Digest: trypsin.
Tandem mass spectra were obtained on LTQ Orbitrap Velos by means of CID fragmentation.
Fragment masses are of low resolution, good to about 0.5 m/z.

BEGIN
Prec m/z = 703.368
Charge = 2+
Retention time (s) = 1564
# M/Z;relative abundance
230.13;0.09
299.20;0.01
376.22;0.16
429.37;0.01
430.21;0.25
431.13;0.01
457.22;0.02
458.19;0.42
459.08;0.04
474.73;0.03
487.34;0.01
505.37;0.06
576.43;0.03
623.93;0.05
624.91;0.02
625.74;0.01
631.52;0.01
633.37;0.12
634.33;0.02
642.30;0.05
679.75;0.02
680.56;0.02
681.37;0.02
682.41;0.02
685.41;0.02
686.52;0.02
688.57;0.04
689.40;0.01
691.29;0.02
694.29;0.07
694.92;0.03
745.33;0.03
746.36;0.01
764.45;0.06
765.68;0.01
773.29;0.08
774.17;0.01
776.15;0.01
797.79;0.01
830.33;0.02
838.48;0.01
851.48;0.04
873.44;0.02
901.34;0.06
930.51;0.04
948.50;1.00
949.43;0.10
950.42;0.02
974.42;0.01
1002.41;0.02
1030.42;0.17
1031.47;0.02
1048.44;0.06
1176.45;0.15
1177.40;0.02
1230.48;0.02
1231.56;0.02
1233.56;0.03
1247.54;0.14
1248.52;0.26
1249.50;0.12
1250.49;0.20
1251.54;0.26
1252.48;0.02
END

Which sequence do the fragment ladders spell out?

The neutral mass calculated from the precursor m/z 703.368 and charge 2+ is 1404.721 Da.

y ladder, starting at 19.018 for water plus a proton, read from the C-terminus:
y1 376.22: +357.20 = K(+229.16)
y2 505.37: +129.15 = E
y3 576.43: +71.06 = A
y4 633.37: +56.94 = G
y5 764.45: +131.08 = M
y6 851.48: +87.03 = S
y7 948.50: +97.02 = P
The gap from the last y ion to the whole peptide (MH+) is 457.23, which corresponds to C(+125.05) with the terminal +229.16

Start at 1.007 (a proton) and follow the b series from the N-terminus:
b1 458.19: +457.18 = C(+125.05) with the terminal +229.16
b3 642.30: +184.11 = a gap, perhaps A + L/I, or P + S
b4 773.29: +130.99 = M
b5 830.33: +57.04 = G
b6 901.34: +71.01 = A
b7 1030.42: +129.08 = E
From the final b ion to the whole peptide (MH+ minus water): 357.30 = K(+229.16)

[TMT6plex]-C[Nethylmaleimide]PSMGAEK[TMT6plex] matches; calculated mass 1404.715 Da.

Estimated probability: 99%
Fragment annotation: 376.22 -> y(1), 505.37 -> y(2), 576.43 -> y(3), 633.37 -> y(4), 764.45 -> y(5), 851.48 -> y(6), 948.50 -> y(7), 474.73 -> y(7) 2+, 458.19 -> b(1), 642.30 -> b(3), 773.29 -> b(4), 830.33 -> b(5), 901.34 -> b(6), 1030.42 -> b(7), 930.51 -> y(7)-H2O, 430.21 -> a(1), 745.33 -> a(4), 694.29 -> parent-H2O 2+, 459.08 -> b(1) isotope, 634.33 -> y(4) isotope, 774.17 -> b(4) isotope, 949.43 -> y(7) isotope, 1031.47 -> b(7) isotope